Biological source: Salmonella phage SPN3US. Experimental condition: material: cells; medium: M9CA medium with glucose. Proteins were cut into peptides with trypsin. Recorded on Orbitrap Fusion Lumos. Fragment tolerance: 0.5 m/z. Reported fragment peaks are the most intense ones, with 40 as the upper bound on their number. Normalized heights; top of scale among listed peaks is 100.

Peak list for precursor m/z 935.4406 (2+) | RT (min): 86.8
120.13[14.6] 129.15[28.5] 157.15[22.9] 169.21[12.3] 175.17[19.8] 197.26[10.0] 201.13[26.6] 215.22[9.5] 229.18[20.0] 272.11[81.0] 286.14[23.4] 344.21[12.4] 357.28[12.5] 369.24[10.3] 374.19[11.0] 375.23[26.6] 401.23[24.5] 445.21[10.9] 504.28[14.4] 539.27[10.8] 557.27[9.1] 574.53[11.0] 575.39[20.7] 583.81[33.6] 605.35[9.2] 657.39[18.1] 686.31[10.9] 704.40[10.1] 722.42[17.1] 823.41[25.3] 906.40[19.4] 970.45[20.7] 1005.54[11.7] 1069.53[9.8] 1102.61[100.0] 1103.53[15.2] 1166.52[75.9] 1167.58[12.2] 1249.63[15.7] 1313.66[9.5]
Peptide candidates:
#1 GVDLGDFPVM[+15.9949]TFAEAER: confident, 99%
PTMs: oxidation on M10
Theoretical neutral mass: 1868.8615 Da
Precursor mass error: +2.8 ppm
Explained intensity: 62%
Bond coverage: 12 of 16
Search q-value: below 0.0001
Peak annotations:
- b3, 272.11
- y10, 1166.52
- y10++, 583.81
- a2, 129.15
- y3, 375.23
- y7, 823.41
- y2-H2O, 286.14
- b2, 157.15
- y5, 575.39
- y8, 970.45
- y1, 175.17
- y11++, 657.39
- y6, 722.42
- imm(F), 120.13
- y4, 504.28
- a4, 357.28
- y10 13C, 1167.58
- b7-H2O, 686.31
- b6-H2O, 539.27
- b7, 704.40
- y9, 1069.53
- y11, 1313.66
- b6, 557.27